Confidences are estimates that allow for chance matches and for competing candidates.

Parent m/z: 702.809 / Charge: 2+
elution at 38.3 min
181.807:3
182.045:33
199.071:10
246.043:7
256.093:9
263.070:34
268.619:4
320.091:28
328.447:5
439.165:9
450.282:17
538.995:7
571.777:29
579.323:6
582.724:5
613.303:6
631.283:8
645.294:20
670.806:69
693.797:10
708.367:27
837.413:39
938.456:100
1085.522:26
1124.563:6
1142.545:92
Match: DM(ox)GFTEEEFKR
Probability: 99%
Chemical formula: C60H89N15O22S | Intensity explained: 85% | Backbone bonds with an ion: 8 of 10 | Protein: Adenosine deaminase (ADA, P00813) | Location: 314-324 | Species: Homo sapiens | Residues whose order the peaks leave open: F9-R11
Annotated peaks: 199.071 -> b2-CH4SO; 256.093 -> b3-CH4SO; 263.070 -> b2; 320.091 -> b3; 450.282 -> y3; 571.777 -> y9(2+); 579.323 -> y4; 645.294 -> y10(2+); 670.806 -> p-CH4SO(2+); 693.797 -> p-H2O(2+); 708.367 -> y5; 837.413 -> y6; 938.456 -> y7; 1085.522 -> y8; 1142.545 -> y9

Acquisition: organism=Homo sapiens. The sample: material: exosomes (extracellular vesicles) from AML blasts; clinical group: acute myeloid leukemia; method: LC-MS/MS, Q Exactive. The protease here was trypsin. Fragmentation technique: HCD.